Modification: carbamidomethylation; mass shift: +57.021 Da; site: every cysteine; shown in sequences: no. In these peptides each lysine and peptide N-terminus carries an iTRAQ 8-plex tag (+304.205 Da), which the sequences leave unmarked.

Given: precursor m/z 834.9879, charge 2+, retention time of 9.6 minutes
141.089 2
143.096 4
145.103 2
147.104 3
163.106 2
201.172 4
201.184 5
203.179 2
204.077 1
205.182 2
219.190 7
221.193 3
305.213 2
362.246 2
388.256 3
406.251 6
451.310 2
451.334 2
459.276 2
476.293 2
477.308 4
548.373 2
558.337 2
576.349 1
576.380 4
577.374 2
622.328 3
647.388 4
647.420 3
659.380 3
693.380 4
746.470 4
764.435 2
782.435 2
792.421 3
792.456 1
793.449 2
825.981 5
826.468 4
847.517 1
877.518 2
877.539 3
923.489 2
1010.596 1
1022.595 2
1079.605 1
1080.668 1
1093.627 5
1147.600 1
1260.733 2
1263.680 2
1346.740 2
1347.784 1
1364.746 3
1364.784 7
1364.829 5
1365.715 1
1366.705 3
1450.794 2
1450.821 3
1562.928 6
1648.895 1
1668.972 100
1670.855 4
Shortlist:
- STEAVPEVTK: 55%
Fragment assignments: y1 451.31, b3 622.33, b4 693.38, b5 792.46, p-18^2 825.98, p-17^2 826.47, y5 877.54, y9-17 1260.73, p 1668.97

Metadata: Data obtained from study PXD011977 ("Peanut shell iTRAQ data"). The sample analysed here came from Arachis hypogaea. Sample conditions: run type: fraction series; material: shell; extract: high-pH reversed-phase peptide fraction; itraq channels: mixed treatment conditions. Proteolytic enzyme: trypsin. Data were collected on TripleTOF 5600.